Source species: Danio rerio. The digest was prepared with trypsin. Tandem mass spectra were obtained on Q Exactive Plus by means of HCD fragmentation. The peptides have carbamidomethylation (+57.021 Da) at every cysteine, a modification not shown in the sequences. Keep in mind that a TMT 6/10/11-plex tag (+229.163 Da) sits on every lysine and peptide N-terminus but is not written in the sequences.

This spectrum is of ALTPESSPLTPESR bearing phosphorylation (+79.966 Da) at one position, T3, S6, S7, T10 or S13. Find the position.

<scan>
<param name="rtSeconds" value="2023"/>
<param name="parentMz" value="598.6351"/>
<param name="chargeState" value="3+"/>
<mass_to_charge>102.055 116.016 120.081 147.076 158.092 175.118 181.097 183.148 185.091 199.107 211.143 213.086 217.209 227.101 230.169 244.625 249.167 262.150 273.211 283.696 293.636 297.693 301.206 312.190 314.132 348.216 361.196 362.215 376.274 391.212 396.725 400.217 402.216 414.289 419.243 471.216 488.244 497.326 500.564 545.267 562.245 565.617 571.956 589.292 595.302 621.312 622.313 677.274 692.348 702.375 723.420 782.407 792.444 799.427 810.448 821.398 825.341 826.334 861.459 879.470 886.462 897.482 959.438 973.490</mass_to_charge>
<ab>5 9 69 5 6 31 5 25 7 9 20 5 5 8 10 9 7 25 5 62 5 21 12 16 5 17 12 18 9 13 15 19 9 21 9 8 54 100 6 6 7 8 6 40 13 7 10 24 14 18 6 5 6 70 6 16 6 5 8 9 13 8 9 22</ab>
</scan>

The modification sits at T3, so the peptide is ALT(ph)PESSPLTPESR. Judged by b4 at 692.348, b5 at 821.398 and y9 at 973.490, the fit is to T3 and not to S6. The modification must be on T3, not on S7, to fit b4 at 692.348, b5 at 821.398 and y9 at 973.490. Putting the modification on T3 matches y5 at 589.292, y7 at 799.427 and y9 at 973.490; putting it on T10 does not.

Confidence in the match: 0.99
Fragment ions:
y1 175.118
y2 262.150
y4 488.244
y4^2 244.625
y5 589.292
y6 702.375
y7 799.427
y7^2 400.217
y8 886.462
y9 973.490
b1 301.206
b2 414.289
b3 595.302
b4 692.348
b5 821.398
y1-NH3 158.092
y4-NH3 471.216
y7-NH3 782.407
y7-H2O^2 391.212
b3-H3PO4 497.326
b5-H3PO4 723.420
b6-H3PO4 810.448
b7-H3PO4 897.482
a1 273.211
internal-TP-H2O 181.097
internal-PL-CO 183.148
internal-SP 185.091
internal-TP 199.107
internal-PL 211.143
internal-PE 227.101
internal-PLT 312.190
internal-PES 314.132
imm(E) 102.055
intact tag 230.169